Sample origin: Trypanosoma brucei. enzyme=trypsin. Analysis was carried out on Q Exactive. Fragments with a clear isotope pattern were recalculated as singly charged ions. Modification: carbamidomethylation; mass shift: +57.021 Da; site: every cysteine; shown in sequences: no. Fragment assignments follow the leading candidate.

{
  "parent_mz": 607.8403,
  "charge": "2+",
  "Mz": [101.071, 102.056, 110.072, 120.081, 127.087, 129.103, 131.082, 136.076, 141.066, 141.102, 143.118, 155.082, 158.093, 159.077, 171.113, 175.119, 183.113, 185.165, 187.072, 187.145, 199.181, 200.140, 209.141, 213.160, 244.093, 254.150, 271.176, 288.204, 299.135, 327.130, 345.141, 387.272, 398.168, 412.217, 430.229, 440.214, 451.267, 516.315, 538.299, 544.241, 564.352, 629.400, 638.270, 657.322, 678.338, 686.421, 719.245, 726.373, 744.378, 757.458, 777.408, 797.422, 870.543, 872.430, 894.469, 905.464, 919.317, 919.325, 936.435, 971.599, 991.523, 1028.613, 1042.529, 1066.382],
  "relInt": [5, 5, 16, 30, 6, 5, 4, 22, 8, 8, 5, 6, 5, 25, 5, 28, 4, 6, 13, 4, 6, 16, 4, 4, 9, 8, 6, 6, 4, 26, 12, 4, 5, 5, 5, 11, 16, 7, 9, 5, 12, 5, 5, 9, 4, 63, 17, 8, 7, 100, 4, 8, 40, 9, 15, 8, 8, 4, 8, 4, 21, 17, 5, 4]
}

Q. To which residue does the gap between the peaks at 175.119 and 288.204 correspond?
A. The observed gap, 113.085, agrees with the residue mass of leucine or isoleucine (L/I), 113.084.

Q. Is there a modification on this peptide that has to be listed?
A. No.

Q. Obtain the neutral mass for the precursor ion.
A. In daltons, 1213.666, from (m/z − 1.00728) × 2.

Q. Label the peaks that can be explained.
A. y1 +R (175.119); y2 +L (288.204); y3 +V (387.272); y4 +E (516.315); y5 +L (629.400); y6 +G (686.421); y7 +A (757.458); y8 +I (870.543); y9 +T (971.599); y10 +G (1028.613); b2 +DA (187.072); b3 +G (244.093); b4 +T (345.141); y1-NH3 (158.093); y2-NH3 (271.176); b4-H2O (327.130); b5-H2O (440.214); a2 (159.077); internal GL-CO (143.118); internal GL (171.113); internal VL-CO (185.165); internal VL (213.160); immonium E (102.056)

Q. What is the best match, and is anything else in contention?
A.
  DAGTIAGLEVLR - 99%